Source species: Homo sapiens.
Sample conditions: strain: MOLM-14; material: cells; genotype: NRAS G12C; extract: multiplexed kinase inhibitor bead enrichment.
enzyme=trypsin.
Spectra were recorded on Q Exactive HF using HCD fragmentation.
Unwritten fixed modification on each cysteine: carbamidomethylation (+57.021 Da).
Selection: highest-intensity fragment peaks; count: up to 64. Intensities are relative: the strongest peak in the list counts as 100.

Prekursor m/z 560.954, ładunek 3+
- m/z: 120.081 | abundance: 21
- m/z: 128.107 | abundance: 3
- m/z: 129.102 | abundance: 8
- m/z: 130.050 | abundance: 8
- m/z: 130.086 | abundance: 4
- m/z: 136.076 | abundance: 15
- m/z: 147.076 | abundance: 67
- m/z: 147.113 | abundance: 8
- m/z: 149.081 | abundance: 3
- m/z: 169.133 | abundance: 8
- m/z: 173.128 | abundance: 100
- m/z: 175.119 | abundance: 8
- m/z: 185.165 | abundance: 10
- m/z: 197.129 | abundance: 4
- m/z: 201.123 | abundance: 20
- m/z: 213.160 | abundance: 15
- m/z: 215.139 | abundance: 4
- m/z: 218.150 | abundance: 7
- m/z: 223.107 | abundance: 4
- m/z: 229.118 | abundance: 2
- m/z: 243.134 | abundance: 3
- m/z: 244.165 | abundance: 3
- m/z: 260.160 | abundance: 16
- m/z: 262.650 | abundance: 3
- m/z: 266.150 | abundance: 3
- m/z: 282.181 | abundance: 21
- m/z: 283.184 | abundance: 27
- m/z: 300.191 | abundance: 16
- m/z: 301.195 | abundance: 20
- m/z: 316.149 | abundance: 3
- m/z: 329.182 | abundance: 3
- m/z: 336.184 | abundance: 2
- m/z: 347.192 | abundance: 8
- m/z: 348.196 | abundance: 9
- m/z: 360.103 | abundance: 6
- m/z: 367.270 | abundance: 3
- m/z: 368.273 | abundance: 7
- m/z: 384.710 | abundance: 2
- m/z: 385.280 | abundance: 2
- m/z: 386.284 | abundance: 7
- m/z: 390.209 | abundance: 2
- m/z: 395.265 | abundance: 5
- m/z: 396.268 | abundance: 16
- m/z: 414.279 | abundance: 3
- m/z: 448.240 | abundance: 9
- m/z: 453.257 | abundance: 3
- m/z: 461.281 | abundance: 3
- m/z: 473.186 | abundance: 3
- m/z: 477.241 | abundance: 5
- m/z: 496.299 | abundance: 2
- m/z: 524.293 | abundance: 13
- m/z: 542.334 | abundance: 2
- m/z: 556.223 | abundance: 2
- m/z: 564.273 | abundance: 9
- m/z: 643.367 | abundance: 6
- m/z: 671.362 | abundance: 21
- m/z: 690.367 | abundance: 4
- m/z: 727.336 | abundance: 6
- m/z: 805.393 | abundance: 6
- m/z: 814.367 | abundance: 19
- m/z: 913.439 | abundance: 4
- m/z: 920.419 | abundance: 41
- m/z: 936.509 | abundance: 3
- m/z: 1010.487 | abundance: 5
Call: RPAQAFPVSYSSSGAR [0.99]
Mods: none
Calculated mass: 1679.8380 Da
Explained intensity: 22%
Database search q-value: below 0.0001
Residues whose order the peaks leave open: R1-Q4, S13-A15
Interpreted peaks: immonium F at 120.081; immonium Y at 136.076; y1 at 175.119; b5²⁺ at 262.650; b6²⁺ at 336.184; b7²⁺ at 384.710; y4 at 390.209; b4 at 453.257; y5 at 477.241; a5 at 496.299; b5 at 524.293; y6 at 564.273; a6 at 643.367; b6 at 671.362; y7 at 727.336; y8 at 814.367; y9 at 913.439; b9-H2O at 936.509; y10 at 1010.487